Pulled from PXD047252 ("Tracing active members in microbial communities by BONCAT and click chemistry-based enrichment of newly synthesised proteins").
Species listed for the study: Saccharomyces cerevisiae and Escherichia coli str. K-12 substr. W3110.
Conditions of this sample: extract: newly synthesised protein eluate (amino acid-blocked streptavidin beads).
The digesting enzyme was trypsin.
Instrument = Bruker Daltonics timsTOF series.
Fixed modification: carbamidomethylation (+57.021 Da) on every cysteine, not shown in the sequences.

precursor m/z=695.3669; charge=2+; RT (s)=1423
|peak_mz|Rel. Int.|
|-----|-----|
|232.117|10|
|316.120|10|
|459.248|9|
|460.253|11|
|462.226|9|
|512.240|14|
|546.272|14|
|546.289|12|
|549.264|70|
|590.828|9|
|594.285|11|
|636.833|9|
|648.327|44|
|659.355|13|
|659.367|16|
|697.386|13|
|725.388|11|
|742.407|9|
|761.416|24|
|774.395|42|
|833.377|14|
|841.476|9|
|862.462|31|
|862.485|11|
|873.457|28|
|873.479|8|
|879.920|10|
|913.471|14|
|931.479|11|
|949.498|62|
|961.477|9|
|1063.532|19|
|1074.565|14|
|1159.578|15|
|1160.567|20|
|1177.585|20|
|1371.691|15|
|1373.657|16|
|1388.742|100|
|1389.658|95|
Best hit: VLNNSTLVSADTR [firm]
Formula: C57H100N18O22; Precursor error: -4.8 ppm; Backbone bonds with an ion: 8 of 12; Source protein: HTH-type transcriptional regulator GalS (galS, P25748)
Peak identities: {"462.23": "y4", "549.26": "y5", "636.83": "y12-H2O++", "648.33": "y6", "725.39": "b7-NH3", "742.41": "b7", "761.42": "y7", "841.48": "b8", "862.46": "y8", "931.48": "y9-H2O", "949.50": "y9", "1063.53": "y10", "1159.58": "y11-H2O", "1160.57": "y11-NH3", "1177.59": "y11"}